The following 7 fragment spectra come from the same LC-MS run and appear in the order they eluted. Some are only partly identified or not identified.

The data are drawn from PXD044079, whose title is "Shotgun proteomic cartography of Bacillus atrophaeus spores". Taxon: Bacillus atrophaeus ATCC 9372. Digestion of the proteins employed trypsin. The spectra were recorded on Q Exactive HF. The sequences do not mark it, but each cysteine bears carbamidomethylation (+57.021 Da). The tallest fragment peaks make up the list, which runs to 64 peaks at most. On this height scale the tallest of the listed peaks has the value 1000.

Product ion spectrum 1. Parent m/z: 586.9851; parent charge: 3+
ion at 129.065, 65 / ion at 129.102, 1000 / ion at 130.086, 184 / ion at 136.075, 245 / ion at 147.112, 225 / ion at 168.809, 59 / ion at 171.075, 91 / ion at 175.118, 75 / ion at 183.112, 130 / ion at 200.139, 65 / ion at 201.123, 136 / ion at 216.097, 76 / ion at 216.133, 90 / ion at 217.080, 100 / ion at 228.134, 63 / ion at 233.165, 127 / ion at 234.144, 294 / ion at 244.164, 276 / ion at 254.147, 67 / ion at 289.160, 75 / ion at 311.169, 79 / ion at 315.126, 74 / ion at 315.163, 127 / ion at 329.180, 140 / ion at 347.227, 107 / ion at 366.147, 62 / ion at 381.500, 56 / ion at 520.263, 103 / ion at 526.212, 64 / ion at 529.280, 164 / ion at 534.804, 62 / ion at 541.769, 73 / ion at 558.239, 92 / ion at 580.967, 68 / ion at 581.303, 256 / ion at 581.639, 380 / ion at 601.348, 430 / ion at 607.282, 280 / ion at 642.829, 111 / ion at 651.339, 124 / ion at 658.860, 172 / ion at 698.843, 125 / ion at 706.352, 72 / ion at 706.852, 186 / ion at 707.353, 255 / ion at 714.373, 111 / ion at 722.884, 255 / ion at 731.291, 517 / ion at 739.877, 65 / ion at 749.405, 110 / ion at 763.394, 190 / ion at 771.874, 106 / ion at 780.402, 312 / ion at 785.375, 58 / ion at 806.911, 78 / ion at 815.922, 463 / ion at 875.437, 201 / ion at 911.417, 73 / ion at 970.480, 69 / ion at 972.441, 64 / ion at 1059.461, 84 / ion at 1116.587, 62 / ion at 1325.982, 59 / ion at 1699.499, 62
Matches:
* KADQN(deam)GGIRLETQLSK, 99%
Mass error: +3.6 ppm | Explained intensity: 58% | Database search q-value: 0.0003 | Measured neutral mass: 1757.933 Da | Residues whose order the peaks leave open: G6-I8, R9-T12
Matched peaks:
129.102	y1-H2O
815.922	y15(2+)
601.348	y11(2+)
581.639	precursor-NH3(3+) M+1
780.402	y14(2+)
234.144	y2
581.303	precursor-NH3(3+)
707.353	b13(2+) M+1
722.884	y13(2+)
147.112	y1
763.394	b14(2+)
706.852	b13(2+)
130.086	y1-NH3
658.860	y12(2+)
329.180	int. QLS
183.112	b2-NH3
315.163	b3
642.829	b12(2+)
714.373	y13-NH3(2+)
347.227	y3
216.133	y2-H2O
311.169	int. QLS-H2O
806.911	b15(2+)
315.126	int. ADQ
200.139	b2
228.134	int. GGI
785.375	b8

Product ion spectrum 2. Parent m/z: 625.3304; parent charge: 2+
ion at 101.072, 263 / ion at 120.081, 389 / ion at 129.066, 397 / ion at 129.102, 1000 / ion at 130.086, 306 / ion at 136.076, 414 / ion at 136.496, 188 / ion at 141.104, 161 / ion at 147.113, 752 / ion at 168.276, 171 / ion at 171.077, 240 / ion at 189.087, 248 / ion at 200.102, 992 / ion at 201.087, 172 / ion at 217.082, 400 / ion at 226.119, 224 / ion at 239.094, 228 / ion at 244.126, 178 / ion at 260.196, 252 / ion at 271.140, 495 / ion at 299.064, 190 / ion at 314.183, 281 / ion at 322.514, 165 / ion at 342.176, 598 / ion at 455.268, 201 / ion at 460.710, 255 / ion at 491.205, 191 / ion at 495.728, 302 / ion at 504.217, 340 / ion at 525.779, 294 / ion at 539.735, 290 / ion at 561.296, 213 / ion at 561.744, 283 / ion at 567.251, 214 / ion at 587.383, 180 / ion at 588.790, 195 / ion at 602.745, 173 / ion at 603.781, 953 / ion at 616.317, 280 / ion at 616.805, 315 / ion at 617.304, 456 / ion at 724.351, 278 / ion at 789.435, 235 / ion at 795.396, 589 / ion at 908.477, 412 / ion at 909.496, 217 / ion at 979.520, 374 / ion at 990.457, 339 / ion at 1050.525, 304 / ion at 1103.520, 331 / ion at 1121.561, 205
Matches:
* GAAAAIAENQALK plus a sodium ion in place of a proton (+21.982 Da), site not determined, 90%
Measured neutral mass: 1248.646 Da
Matched peaks:
129.102	y1-H2O
200.102	b3
147.113	y1
342.176	b5
795.396	y7
271.140	b4
908.477	y8
129.066	b2
979.520	y9
990.457	b11
130.086	y1-NH3
525.779	y10(2+)
314.183	a5
616.317	precursor-H2O(2+)
724.351	y6
101.072	a2
260.196	y2
561.296	y11(2+)

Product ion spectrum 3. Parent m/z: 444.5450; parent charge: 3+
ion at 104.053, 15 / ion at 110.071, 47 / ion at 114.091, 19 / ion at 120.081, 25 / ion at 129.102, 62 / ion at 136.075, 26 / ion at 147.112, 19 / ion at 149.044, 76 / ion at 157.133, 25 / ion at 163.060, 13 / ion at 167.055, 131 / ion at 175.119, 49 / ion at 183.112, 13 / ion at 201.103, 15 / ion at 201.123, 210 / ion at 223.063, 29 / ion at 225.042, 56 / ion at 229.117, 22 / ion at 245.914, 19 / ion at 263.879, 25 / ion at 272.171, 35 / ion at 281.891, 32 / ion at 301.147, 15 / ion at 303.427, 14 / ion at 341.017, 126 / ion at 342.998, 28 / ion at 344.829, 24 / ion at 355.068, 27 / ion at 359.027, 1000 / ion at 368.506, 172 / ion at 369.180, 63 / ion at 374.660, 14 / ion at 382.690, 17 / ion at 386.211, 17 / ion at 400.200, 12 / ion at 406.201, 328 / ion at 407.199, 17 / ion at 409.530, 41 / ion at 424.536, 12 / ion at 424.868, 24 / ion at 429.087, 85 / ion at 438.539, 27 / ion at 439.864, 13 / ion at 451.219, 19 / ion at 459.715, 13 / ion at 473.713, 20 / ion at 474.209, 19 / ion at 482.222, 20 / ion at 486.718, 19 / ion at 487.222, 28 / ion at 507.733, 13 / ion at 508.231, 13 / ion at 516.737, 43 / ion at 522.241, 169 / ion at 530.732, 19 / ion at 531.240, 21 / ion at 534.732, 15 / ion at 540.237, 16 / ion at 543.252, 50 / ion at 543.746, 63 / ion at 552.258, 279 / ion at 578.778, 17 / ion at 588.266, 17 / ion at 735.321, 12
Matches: not identified
Measured neutral mass: 1330.613 Da

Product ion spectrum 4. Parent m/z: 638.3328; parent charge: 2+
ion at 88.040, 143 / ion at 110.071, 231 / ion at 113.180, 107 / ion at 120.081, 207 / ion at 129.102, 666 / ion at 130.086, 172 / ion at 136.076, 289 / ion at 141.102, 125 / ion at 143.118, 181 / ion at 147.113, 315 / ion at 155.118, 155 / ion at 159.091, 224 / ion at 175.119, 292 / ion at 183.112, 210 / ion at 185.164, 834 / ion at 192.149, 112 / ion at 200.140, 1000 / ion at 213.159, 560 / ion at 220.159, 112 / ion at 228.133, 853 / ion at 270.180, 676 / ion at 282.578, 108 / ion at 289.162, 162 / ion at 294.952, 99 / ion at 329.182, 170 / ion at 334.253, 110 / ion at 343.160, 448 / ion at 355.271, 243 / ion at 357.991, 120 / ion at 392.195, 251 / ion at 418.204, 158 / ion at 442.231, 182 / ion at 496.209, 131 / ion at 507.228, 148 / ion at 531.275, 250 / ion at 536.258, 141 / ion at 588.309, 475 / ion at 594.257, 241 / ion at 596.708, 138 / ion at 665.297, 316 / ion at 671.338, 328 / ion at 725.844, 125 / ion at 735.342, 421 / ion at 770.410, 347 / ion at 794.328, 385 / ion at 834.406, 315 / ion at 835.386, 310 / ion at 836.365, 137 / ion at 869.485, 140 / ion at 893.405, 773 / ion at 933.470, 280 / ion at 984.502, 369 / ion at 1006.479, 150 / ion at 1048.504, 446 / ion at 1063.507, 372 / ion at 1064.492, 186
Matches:
* VLGIVEASN(deam)GMGK, 98%
Mass error: -2.3 ppm | Explained intensity: 36% | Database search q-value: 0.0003 | Measured neutral mass: 1274.651 Da | Residues whose order the peaks leave open: V1-L2, G10-G12
Matched peaks:
185.164	a2
893.405	y9
270.180	b3
129.102	y1-H2O
213.159	b2
794.328	y8
1063.507	y11
665.297	y7
147.113	y1
392.195	y4
594.257	y6
130.086	y1-NH3
1006.479	y10
507.228	y5

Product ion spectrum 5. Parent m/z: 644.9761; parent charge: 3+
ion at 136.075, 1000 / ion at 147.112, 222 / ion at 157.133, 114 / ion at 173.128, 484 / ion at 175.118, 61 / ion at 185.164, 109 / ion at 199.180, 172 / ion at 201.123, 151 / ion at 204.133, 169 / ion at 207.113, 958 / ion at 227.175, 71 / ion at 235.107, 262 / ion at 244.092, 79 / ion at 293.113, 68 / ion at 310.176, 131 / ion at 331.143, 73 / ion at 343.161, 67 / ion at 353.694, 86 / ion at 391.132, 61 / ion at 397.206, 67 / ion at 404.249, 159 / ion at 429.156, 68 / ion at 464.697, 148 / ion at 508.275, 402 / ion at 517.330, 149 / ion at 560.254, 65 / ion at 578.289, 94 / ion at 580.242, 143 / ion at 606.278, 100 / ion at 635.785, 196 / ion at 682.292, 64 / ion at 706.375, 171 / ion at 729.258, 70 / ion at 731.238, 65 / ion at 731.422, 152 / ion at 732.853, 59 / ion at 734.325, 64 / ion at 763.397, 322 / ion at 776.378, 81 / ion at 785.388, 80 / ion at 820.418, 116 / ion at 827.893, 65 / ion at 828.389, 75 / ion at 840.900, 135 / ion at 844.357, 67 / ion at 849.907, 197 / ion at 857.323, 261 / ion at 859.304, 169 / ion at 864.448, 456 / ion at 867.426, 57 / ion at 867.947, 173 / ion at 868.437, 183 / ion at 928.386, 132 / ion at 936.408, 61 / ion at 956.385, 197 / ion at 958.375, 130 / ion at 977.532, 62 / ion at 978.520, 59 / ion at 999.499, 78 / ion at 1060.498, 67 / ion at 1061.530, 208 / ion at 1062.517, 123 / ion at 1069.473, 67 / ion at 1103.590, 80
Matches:
* AYEEVDQVLTGPTPTYK and a sodium ion in place of a proton (+21.982 Da), position not fixed by the fragments, 90%
Measured neutral mass: 1931.906 Da
Matched peaks:
136.075	Imm-Y
207.113	a2
864.448	y8
508.275	y4
763.397	y7
235.107	b2
857.323	b7
147.112	y1
956.385	b8
849.907	y15(2+)
706.375	y6
840.900	y15-H2O(2+)
310.176	y2
353.694	y6(2+)
776.378	y14-H2O(2+)
785.388	y14(2+)
244.092	int. DQ
729.258	b6
293.113	int. YE
397.206	int. PTPT
343.161	int. VDQ
1069.473	b9
977.532	y9

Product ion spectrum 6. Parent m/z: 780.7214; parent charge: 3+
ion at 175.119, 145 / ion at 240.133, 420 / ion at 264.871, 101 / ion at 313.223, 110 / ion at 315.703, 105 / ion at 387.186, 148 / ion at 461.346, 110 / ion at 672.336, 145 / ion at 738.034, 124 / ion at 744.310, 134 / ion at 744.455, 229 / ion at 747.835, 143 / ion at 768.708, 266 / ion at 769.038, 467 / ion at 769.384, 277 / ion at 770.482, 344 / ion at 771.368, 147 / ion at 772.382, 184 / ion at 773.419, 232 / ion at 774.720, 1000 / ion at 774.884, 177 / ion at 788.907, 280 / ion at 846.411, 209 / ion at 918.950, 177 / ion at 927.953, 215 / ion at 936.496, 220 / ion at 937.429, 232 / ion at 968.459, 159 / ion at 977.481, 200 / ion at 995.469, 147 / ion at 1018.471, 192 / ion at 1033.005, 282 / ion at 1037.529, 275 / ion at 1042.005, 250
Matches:
* EKEVYDGAVPSGNSVAAVQLLR + a calcium ion in place of two protons (+37.947 Da) (site open), 40%
Measured neutral mass: 2339.142 Da
Matched peaks:
774.720	precursor-H2O(3+)
240.133	b2-H2O
770.482	y7
1033.005	y20-H2O(2+)
1042.005	y20(2+)
927.953	y18(2+)
846.411	y17(2+)
977.481	y19(2+)
1018.471	b20-NH3(2+)
918.950	y18-H2O(2+)
387.186	b3
175.119	y1

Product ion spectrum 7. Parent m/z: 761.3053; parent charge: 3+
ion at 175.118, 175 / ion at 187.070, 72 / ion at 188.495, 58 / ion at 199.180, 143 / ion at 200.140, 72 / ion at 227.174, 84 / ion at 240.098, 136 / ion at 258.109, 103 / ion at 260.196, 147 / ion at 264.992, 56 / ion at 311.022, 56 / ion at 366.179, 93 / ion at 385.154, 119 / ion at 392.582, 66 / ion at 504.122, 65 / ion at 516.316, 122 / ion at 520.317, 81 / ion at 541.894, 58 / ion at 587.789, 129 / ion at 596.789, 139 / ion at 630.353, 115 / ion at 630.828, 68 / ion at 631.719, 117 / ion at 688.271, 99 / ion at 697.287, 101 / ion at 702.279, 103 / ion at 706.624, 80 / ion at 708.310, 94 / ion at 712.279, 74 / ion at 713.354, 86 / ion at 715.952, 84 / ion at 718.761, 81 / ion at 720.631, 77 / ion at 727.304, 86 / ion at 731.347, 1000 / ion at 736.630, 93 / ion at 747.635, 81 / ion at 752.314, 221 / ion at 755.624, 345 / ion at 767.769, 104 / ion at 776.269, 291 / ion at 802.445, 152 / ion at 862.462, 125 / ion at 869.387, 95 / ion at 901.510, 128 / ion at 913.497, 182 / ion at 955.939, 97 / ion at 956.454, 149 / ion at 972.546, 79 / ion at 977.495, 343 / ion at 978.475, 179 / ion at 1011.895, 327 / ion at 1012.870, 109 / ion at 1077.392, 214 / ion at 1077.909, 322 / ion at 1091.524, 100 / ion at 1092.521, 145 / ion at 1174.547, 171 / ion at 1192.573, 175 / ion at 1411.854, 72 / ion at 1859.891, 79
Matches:
* KMDENMEFLEMDPEMAQR + a potassium ion in place of a proton (+37.956 Da) (site open), 40%
Measured neutral mass: 2280.894 Da
Matched peaks:
731.347	y6
755.624	precursor-NH3(3+)
1011.895	y16(2+)
776.269	b12(2+)
1077.392	y17(2+)
175.118	y1
767.769	b12-NH3(2+)
366.179	y6(2+)
713.354	y6-H2O
718.761	b11(2+)